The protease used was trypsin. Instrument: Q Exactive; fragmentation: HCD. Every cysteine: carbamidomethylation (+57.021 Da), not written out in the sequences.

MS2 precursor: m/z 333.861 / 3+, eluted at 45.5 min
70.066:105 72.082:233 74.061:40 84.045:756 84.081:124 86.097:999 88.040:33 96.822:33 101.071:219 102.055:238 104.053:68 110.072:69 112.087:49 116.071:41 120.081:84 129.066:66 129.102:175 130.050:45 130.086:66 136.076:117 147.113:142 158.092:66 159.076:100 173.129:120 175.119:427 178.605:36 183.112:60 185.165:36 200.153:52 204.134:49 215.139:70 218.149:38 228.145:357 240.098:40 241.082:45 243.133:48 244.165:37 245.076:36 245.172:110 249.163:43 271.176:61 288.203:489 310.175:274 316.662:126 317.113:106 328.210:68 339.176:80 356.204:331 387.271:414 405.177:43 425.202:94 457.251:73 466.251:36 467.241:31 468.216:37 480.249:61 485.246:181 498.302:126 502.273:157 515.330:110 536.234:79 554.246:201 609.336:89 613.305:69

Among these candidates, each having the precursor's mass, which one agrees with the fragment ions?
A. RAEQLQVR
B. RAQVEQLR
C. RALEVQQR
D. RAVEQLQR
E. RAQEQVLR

RAQEQVLR, option E. b and y ion matches: 4 for A, 5 for B, 2 for C, 2 for D and 9 for E.

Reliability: 99%
What each peak is: 175.119 (y1 +R), 288.203 (y2 +L), 387.271 (y3 +V), 515.330 (y4 +Q), 228.145 (b2 +RA), 356.204 (b3 +Q), 178.605 (b3^2+), 485.246 (b4 +E), 613.305 (b5 +Q), 158.092 (y1-NH3), 271.176 (y2-NH3), 498.302 (y4-NH3), 339.176 (b3-NH3), 468.216 (b4-NH3), 200.153 (a2), 328.210 (a3), 457.251 (a4), 72.082 (imm(V)), 84.045 (imm(E-H2O)), 86.097 (imm(L/I)), 101.071 (imm(Q)), 102.055 (imm(E)), 112.087 (imm(R-NH3))